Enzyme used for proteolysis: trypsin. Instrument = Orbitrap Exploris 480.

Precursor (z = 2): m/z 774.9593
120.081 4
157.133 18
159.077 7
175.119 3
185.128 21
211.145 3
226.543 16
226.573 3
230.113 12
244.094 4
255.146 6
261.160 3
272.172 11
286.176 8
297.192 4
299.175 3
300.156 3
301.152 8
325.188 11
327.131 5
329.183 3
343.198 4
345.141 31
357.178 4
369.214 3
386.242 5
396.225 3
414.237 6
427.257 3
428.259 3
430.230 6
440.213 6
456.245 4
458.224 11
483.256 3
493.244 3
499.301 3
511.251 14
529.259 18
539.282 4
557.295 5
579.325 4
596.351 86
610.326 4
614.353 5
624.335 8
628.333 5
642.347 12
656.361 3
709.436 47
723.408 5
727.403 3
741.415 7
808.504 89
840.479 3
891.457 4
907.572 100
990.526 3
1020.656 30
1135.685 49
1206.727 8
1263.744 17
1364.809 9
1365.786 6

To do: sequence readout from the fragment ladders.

Neutral mass 1547.904 Da (precursor m/z 774.9593, 2+).

For the y series, read from the C-terminus and start from water plus a proton (19.018):
y1 175.119: +156.101 = R
y2 272.172: +97.053 = P
y? 428.259: +156.087 = a gap consistent with R, or G + V
y? 499.301: +71.042 = A
y? 596.351: +97.050 = P
y? 709.436: +113.085 = L/I
y? 808.504: +99.068 = V
y? 907.572: +99.068 = V
y? 1020.656: +113.084 = L/I
y? 1135.685: +115.029 = D
y? 1206.727: +71.042 = A
y? 1263.744: +57.017 = G
From the last y ion up to MH+: 285.17 = a gap consistent with V + W

b series, N-terminal end first, starting from the mass of a proton (1.007):
b2 185.128: +184.121 = a gap consistent with A + L/I
b3 286.176: +101.048 = T
b4 343.198: +57.022 = G
b5 414.237: +71.039 = A
b6 529.259: +115.022 = D
b7 642.347: +113.088 = L/I
b8 741.415: +99.068 = V
b9 840.479: +99.064 = V

Sequence with mass gaps: (184.121 Da)TGADLVVLPA(156.087 Da)PR. Leu and Ile weigh the same, so both are written L.

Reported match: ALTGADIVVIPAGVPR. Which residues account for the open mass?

The gap of 184.121 is AL, calculated 184.121.
The gap of 156.087 is GV, calculated 156.090.
The peptide's calculated mass is 1547.904 Da.

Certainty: 0.99
Peak identities: 157.13 a(2) | 159.08 int TG | 175.12 y(1) | 185.13 b(2) | 211.15 int IP | 230.11 int TGA | 244.09 int GAD | 255.15 y(2)-NH3 | 272.17 y(2) | 286.18 b(3) | 300.16 int ADI | 325.19 b(4)-H2O | 343.20 b(4) | 345.14 int TGAD | 357.18 int GADI | 386.24 a(5) | 396.23 b(5)-H2O | 414.24 b(5) | 427.26 int DIVV | 428.26 y(4) | 499.30 y(5) | 511.25 b(6)-H2O | 529.26 b(6) | 579.33 y(6)-NH3 | 596.35 y(6) | 614.35 a(7) | 624.34 b(7)-H2O | 642.35 b(7) | 709.44 y(7) | 723.41 b(8)-H2O | 741.42 b(8) | 808.50 y(8) | 840.48 b(9) | 907.57 y(9) | 1020.66 y(10) | 1135.69 y(11) | 1206.73 y(12) | 1263.74 y(13)